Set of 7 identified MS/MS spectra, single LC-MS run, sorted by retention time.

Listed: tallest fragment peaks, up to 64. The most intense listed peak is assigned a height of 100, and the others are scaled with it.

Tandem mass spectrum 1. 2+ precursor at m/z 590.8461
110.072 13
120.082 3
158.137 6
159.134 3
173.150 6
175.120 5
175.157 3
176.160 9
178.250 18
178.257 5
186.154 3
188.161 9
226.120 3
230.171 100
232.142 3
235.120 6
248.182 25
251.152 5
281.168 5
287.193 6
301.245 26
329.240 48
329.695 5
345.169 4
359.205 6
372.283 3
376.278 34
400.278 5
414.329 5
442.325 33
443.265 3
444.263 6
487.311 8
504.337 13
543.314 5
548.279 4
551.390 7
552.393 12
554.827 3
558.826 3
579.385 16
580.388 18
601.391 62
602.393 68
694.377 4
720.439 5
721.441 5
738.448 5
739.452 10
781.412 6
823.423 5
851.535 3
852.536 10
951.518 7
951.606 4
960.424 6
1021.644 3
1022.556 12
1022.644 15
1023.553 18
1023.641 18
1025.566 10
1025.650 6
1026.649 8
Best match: [TMT6plex]-GLSC[Carbamidomethyl]GTK[TMT6plex]
Assignment confidence: fairly high, 90%
Other possibilities: none found
Peak assignments: whole tag 230.171, b1 287.193, a2 372.283, y1 376.278, b2 400.278, b3 487.311, y4 694.377, y5 781.412

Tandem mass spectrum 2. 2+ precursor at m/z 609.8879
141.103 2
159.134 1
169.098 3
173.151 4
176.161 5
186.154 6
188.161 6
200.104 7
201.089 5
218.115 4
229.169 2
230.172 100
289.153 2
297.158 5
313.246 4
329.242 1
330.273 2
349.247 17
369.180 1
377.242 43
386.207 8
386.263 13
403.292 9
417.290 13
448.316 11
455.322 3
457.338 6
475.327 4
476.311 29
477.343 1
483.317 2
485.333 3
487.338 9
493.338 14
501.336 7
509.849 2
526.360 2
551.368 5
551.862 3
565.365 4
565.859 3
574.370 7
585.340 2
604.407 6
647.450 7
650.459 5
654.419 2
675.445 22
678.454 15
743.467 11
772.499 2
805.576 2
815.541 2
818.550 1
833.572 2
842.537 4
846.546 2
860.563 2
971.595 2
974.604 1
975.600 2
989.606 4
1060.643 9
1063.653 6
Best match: [TMT6plex]-FVK[TMT6plex]PAQA
Assignment confidence: high, 99%
Other possibilities: none found
Peak assignments: y2-H2O 200.104, y2-NH3 201.089, y2 218.115, whole tag 230.172, y3 289.153, internal-PAQ 297.158, a1 349.247, y4-NH3 369.180, b1 377.242, y4 386.207, a2 448.316, b2 476.311, b5^2+ 501.336, internal-K[TMT6plex]PA 526.360, b6^2+ 565.365, internal-K[TMT6plex]PAQ 654.419, y5 743.467, a3 805.576, b3 833.572, y6 842.537

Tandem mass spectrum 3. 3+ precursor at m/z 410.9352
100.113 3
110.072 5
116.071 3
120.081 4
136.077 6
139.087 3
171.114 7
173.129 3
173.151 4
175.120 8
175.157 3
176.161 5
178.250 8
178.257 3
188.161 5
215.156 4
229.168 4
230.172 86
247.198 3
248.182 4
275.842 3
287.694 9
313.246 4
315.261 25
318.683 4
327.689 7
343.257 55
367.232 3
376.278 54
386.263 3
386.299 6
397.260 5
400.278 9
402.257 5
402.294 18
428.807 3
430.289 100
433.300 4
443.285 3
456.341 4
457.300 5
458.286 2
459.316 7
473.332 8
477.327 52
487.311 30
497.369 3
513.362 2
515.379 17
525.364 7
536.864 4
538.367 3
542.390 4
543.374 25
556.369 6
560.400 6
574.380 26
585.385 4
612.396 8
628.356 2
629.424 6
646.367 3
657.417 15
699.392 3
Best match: [TMT6plex]-LSLNPTK[TMT6plex]
Assignment confidence: fairly high, 95%
Other possibilities: none found
Peak assignments: whole tag 230.172, y3^2+ 287.694, a1 315.261, b1 343.257, y1 376.278, a2 402.294, b2 430.289, y2-H2O 459.316, y2 477.327, a3 515.379, b3-H2O 525.364, b3 543.374, y3-H2O 556.369, y3 574.380, a4 629.424, b4 657.417

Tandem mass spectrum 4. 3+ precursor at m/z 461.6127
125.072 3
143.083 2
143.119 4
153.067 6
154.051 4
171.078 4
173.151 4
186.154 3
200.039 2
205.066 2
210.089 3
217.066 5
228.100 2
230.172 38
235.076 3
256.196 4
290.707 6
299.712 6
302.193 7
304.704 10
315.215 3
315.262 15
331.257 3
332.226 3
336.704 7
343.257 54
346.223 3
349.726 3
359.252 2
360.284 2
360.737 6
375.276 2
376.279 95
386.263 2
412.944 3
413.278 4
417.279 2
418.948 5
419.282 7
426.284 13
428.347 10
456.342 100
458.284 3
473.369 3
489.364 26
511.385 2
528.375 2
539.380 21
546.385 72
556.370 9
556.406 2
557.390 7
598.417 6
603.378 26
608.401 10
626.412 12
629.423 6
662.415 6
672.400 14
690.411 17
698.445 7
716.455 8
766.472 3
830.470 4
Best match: [TMT6plex]-LLM[Oxidation]SM[Oxidation]GLK[TMT6plex]
Assignment confidence: high, 99%
Other possibilities: none found
Peak assignments: internal-M[Oxidation]G 205.066, internal-M[Oxidation]S-H2O 217.066, whole tag 230.172, internal-M[Oxidation]S 235.076, a1 315.262, b1 343.257, y1-NH3 359.252, y1 376.279, a2 428.347, b2 456.342, y2 489.364, y3-H2O 528.375, b3-CH4SO 539.380, y3 546.385, b3 603.378, b4-CH4SO 626.412, y4-CH4SO 629.423, a4 662.415, b4-H2O 672.400, b4 690.411, y5-CH4SO 716.455, b6-CH4SO 830.470

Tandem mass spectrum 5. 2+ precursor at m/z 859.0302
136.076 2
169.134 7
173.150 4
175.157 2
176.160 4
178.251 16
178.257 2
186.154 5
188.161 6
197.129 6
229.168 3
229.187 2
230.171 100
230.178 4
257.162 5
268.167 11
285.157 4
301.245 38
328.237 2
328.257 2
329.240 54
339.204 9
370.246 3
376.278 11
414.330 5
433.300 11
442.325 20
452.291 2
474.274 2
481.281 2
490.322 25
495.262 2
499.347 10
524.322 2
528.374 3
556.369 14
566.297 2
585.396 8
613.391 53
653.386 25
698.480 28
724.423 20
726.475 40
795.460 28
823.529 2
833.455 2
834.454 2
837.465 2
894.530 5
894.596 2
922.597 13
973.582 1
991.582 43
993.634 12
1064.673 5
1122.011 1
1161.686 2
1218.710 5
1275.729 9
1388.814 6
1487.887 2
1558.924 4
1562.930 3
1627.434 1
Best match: [TMT6plex]-VIGGGLPVAAYGGK[TMT6plex]
Assignment confidence: high, 99%
Other possibilities: none found
Peak assignments: immonium Y 136.076, internal-PV-CO 169.134, internal-PV 197.129, whole tag 230.171, internal-GLP 268.167, internal-IGGG 285.157, a1 301.245, b1 329.240, internal-PVAA 339.204, y1 376.278, a2 414.330, y2 433.300, b2 442.325, y3 490.322, b3 499.347, a4 528.374, b4 556.369, a5 585.396, b5 613.391, y4 653.386, a6 698.480, y5 724.423, b6 726.475, y6 795.460, b7 823.529, y7 894.530, b8 922.597, y8 991.582, b9 993.634, b10 1064.673, y10 1161.686, y11 1218.710, y12 1275.729, y13 1388.814

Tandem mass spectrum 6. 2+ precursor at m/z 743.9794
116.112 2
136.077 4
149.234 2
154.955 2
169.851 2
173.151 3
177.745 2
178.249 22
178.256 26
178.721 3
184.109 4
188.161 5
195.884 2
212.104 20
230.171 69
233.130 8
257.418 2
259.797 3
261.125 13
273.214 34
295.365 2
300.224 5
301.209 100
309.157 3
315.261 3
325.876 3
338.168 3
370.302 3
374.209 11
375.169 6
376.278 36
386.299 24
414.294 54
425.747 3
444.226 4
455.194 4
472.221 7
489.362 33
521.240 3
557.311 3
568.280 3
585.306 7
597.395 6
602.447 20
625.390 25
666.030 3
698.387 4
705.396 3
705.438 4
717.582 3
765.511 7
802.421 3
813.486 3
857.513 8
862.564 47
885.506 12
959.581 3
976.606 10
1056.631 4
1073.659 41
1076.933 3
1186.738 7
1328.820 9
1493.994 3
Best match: [TMT6plex]-ALPNPYILK[TMT6plex]
Assignment confidence: high, 99%
Other possibilities: none found
Peak assignments: immonium Y 136.077, internal-PN-CO 184.109, internal-PN 212.104, whole tag 230.171, internal-PY-CO 233.130, internal-PY 261.125, a1 273.214, b1 301.209, internal-PNP 309.157, internal-PYI 374.209, internal-NPY 375.169, y1 376.278, a2 386.299, b2 414.294, internal-PNPY 472.221, y2 489.362, internal-PNPYI 585.306, a4 597.395, y3 602.447, b4 625.390, internal-PNPYIL 698.387, y4 765.511, a6 857.513, y5 862.564, b6 885.506, y6-NH3 959.581, y6 976.606, y7-NH3 1056.631, y7 1073.659, y8 1186.738

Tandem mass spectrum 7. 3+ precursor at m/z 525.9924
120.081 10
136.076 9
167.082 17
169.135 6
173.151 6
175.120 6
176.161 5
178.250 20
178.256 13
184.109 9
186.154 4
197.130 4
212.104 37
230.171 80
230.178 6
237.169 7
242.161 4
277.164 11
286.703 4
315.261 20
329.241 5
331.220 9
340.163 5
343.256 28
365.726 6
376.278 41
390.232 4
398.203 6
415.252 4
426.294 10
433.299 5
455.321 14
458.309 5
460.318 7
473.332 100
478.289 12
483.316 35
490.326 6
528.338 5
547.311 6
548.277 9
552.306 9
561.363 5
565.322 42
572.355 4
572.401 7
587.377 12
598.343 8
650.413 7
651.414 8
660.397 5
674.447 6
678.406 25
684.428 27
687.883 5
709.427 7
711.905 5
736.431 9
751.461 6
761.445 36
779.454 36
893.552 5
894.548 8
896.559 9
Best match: [TMT6plex]-TFSITIPNPK[TMT6plex]
Assignment confidence: high, 99%
Other possibilities: none found
Peak assignments: immonium F 120.081, internal-PN-CO 184.109, internal-PN 212.104, whole tag 230.171, y2^2+ 237.169, b1 331.220, y1 376.278, y2-H2O 455.321, y2 473.332, b2 478.289, b3-H2O 547.311, b3 565.322, y3 587.377, a4 650.413, b4-H2O 660.397, b4 678.406, y4 684.428, a5 751.461, b5-H2O 761.445, b5 779.454

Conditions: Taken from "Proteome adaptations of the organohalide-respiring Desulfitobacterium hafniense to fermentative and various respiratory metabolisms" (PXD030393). Species of origin: Desulfitobacterium hafniense DCB-2. Sample details: strain: DCB-2; material: cells; extract: OFF-Gel peptide fraction; fraction: 12. The protease here was trypsin. How were the spectra acquired? On Orbitrap Fusion Lumos, using HCD.